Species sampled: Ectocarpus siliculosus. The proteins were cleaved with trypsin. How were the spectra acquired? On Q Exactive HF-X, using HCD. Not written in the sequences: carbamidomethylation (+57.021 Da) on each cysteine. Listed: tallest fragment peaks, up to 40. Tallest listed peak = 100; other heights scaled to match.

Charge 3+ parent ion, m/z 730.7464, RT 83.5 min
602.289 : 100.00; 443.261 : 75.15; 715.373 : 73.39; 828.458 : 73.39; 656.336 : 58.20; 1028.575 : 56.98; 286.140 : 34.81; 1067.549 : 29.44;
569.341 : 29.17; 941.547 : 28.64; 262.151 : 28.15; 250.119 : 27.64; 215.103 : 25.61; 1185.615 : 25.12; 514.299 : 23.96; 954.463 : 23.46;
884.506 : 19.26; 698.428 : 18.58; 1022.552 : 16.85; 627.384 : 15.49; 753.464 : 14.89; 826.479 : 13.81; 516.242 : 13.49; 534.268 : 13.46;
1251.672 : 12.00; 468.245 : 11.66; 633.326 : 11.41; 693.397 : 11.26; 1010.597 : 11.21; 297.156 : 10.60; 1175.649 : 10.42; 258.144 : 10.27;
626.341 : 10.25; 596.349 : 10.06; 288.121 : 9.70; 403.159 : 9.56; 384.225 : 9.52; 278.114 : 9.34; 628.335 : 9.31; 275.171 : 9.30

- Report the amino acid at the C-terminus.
  Lysine [K].

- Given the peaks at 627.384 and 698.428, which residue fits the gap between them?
  The spacing of 71.044 matches alanine (A), whose residue mass is 71.037.

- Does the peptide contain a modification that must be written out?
  No modifications to list.

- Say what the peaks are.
  275.171 -> y2 | 443.261 -> y4 | 514.299 -> y5 | 627.384 -> y6 | 698.428 -> y7 | 826.479 -> y8 | 1010.597 -> y10 | 656.336 -> b6 | 954.463 -> b10 | 1067.549 -> b11 | 1251.672 -> b13 | 626.341 -> b13²⁺ | 1022.552 -> b21²⁺ | 258.144 -> y2-NH3 | 286.140 -> internal DGL | 297.156 -> internal PAQ | 384.225 -> internal ALQA

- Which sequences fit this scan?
  1. RDDGLVPGSGLLALQALAPAQK 99%